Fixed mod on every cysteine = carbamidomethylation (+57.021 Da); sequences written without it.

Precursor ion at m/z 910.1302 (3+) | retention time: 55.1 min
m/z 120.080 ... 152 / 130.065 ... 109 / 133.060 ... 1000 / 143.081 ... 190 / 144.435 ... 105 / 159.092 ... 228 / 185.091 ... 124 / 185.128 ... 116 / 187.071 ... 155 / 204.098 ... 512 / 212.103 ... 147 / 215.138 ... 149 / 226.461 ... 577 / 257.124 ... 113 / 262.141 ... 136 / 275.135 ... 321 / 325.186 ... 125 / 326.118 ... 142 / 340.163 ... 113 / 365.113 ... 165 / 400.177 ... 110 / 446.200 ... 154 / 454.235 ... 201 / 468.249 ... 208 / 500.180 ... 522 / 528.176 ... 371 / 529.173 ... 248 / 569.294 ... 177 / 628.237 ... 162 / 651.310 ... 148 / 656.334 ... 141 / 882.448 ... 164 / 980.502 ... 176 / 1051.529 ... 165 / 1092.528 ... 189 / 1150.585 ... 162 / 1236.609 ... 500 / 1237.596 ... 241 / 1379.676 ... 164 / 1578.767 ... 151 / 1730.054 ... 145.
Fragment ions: 262.141 is y2; 1236.609 is y12; 1578.767 is y15; 185.091 is b2; 468.249 is b5; 569.294 is b6; 656.334 is b7; 980.502 is b10; 1051.529 is b11; 1379.676 is b14; 325.186 is internal PQV; 120.080 is imm. F
Assignment: PSPSVTSPQVAVNDIGSAEDFLAAIDK
Chance of being right: 0.90
Modified residues: none
Monoisotopic mass: 2727.3603 Da
Mass error: +3.1 ppm
Intensity explained: 24%
Precursor neutral mass: 2727.369 Da

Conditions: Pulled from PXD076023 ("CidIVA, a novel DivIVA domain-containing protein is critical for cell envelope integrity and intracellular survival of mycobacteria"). Sample conditions: organism: Mycobacterium smegmatis; material: cell lysate immunoprecipitate; treatment: anti-FLAG pull-down; time: 12 h growth. Peptides were produced with trypsin as the protease. Data were collected with HCD fragmentation on orbitrap.